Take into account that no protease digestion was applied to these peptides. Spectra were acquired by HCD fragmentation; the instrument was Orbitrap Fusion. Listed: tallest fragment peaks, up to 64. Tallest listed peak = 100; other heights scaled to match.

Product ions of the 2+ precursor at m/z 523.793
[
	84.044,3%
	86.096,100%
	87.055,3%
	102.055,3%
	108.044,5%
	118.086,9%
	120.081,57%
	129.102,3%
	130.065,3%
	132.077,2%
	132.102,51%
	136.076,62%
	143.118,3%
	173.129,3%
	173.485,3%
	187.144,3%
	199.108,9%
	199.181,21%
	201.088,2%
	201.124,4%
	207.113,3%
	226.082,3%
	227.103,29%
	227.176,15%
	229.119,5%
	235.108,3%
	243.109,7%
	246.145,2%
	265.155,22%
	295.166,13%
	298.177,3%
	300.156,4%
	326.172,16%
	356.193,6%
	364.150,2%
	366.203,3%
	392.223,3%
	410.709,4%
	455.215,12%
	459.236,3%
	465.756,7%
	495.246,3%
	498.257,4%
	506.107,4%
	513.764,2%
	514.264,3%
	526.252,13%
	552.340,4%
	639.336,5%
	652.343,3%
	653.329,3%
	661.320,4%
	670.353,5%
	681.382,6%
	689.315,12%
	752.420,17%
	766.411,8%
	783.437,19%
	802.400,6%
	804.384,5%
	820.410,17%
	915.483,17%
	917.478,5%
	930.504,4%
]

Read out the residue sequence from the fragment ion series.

For precursor m/z 523.793 and charge 2+: neutral mass 1045.571 Da.

y series read C-terminus first; origin at water plus a proton (19.018):
y1 132.102: +113.084 = L/I
y2 295.166: +163.064 = Y
y3 366.203: +71.037 = A
y4 495.246: +129.043 = E
y ion 820.410: +325.164 = unidentified residues
From the final y ion to the full peptide (MH+): 226.17 = a mass that would fit L/I + L/I

The b series goes from the N-terminus, and its starting value is a proton (1.007):
b2 227.176: +226.169 = a mass that would fit L/I + L/I
b ion 552.340: +325.164 = unidentified residues
b ion 681.382: +129.042 = E
b ion 752.420: +71.038 = A
b ion 915.483: +163.063 = Y
Taking water and the last b ion from MH+ leaves 113.09 = L/I

Combined: [226.169 Da][325.164 Da]EAYL. These steps give only the mass of each gap. Any L could be I.

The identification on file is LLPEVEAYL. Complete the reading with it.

226.169: LL, 226.168 by calculation
325.164: PEV, 325.164 by calculation
Calculated mass 1045.570 Da; observed 1045.571 Da.

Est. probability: 0.99
Labelled peaks:
84.044	imm(E-H2O)
86.096	imm(L/I)
102.055	imm(E)
132.102	y1
136.076	imm(Y)
199.108	internal-PE-CO
199.181	a2
201.088	internal-EA
201.124	internal-EV-CO
207.113	internal-AY-CO
227.103	internal-PE
227.176	b2
229.119	internal-EV
235.108	internal-AY
295.166	y2
300.156	internal-VEA
326.172	internal-PEV
364.150	internal-EAY
366.203	y3
455.215	internal-PEVE
495.246	y4
526.252	internal-PEVEA
552.340	b5
681.382	b6
689.315	internal-PEVEAY
752.420	b7
802.400	y7-H2O
820.410	y7
915.483	b8